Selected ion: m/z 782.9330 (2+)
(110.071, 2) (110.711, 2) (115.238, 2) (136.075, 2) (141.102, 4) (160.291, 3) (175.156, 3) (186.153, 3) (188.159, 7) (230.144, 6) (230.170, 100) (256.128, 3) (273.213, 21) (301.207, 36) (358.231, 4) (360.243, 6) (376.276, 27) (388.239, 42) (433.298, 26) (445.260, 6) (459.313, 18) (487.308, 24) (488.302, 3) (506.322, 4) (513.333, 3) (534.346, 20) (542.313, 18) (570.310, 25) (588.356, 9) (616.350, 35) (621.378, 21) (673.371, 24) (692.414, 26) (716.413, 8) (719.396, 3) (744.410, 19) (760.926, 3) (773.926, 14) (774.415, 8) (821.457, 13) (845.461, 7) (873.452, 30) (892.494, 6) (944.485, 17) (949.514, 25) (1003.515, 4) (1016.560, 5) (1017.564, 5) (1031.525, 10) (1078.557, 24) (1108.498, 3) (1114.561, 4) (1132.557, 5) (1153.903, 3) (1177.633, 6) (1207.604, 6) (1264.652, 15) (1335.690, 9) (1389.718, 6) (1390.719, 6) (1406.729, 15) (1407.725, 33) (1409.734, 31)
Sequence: (+229.16)-ASVEGAEASTGK(+229.16)
ID confidence: 0.99
Close rivals: none close
Theoretical neutral mass: 1563.8510 Da; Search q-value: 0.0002; Protein: Probable RNA-binding protein 19 (Rbm19, Q8R3C6); Species: Mus musculus; Measured neutral mass: 1563.851 Da; Residues the ladder does not order: none
Assignments: cleaved tag at 230.170; a1 at 273.213; b1 at 301.207; a2 at 360.243; y1 at 376.276; b2 at 388.239; y2 at 433.298; a3 at 459.313; b3 at 487.308; y3 at 534.346; a4 at 588.356; b4 at 616.350; y4 at 621.378; b5 at 673.371; y5 at 692.414; a6 at 716.413; b6 at 744.410; parent-H2O++ at 773.926; parent-NH3++ at 774.415; y6 at 821.457; a7 at 845.461; b7 at 873.452; y7 at 892.494; b8 at 944.485; y8 at 949.514; b9 at 1031.525; y9 at 1078.557; b10-H2O at 1114.561; y10 at 1177.633; y11 at 1264.652

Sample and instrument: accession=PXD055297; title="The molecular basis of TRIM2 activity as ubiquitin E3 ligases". Organisms in this study: Homo sapiens and Mus musculus. Experimental condition: method: TMT isobaric labelling, high pH reversed-phase fractionation, nanoLC-MS/MS DDA; fraction: fraction 7. Cleavage enzyme: trypsin. For these spectra the fragmentation method was HCD.